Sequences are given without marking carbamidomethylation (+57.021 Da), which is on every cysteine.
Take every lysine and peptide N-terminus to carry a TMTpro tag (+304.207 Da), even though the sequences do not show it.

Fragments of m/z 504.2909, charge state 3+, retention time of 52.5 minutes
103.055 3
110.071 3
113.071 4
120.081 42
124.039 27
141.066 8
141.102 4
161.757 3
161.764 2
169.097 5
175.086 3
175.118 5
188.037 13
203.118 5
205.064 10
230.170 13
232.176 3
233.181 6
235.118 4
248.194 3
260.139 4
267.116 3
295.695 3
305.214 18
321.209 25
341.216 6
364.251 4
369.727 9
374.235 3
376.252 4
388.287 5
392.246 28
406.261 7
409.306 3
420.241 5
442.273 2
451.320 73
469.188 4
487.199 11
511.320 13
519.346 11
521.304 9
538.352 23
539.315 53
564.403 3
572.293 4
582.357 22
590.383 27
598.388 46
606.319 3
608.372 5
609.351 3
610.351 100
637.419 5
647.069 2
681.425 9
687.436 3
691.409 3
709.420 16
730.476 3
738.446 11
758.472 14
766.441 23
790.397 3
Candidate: SFAVGM(ox)FK
Confidence in the match: very high, 99%
Modified residues: oxidation on M6; Precursor mass error: -0.1 ppm; Intensity explained: 60%; Backbone bonds with an ion: 7 of 7; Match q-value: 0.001; Stretches of unproven order: none
Matched peaks:
immonium F: 120.081
GM(ox) internal: 205.064
whole tag: 305.214
a1: 364.251
b1: 392.246
y1: 451.320
a2: 511.320
b2-H2O: 521.304
b2: 539.315
a3: 582.357
y2: 598.388
b3: 610.351
a4: 681.425
b4-H2O: 691.409
b4: 709.420
a5: 738.446
b5: 766.441
Probable co-eluting peptide: TIAPALVSK (3+), giving b2 519.346, y2 538.352, b3 590.383, y3 637.419, b4 687.436, b5 758.472

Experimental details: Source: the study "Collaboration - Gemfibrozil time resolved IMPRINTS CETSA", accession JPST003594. Sample origin: Homo sapiens. Digestion: trypsin. Data were collected with HCD fragmentation on Q Exactive.